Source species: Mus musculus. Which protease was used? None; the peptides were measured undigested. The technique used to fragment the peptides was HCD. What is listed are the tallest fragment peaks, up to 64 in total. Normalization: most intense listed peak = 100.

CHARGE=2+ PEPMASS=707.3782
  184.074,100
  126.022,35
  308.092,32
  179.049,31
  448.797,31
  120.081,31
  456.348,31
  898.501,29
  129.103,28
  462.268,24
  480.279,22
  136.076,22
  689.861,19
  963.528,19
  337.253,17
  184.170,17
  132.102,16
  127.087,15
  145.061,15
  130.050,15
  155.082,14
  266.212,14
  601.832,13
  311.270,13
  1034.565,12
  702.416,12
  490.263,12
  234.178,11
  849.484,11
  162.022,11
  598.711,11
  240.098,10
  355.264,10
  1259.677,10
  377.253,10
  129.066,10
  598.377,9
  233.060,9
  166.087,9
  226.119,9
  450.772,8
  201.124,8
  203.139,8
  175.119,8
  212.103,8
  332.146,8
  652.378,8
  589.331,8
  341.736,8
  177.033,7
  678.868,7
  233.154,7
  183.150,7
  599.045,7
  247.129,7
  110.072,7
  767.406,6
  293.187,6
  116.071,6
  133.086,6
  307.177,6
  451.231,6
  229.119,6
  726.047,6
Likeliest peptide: GPGPAANFLVSVER
Certainty: 99%
Theoretical neutral mass: 1412.7412 Da; Error: +0.4 ppm; Intensity explained: 20%; Source protein: Alpha-N-acetylglucosaminidase (Naglu, O88325); Protein's organism: Mus musculus; Precursor neutral mass: 1412.742 Da; Order not fixed by the main ion series: P4-A5, S11-E13
Peak labels: 175.12: y1, 490.26: y4, 589.33: y5, 702.42: y6, 849.48: y7, 963.53: y8, 1034.57: y9, 601.83: y11^2, 1259.68: y12, 678.87: y13^2, 155.08: b2, 212.10: b3, 451.23: b6, 127.09: a2, 120.08: imm F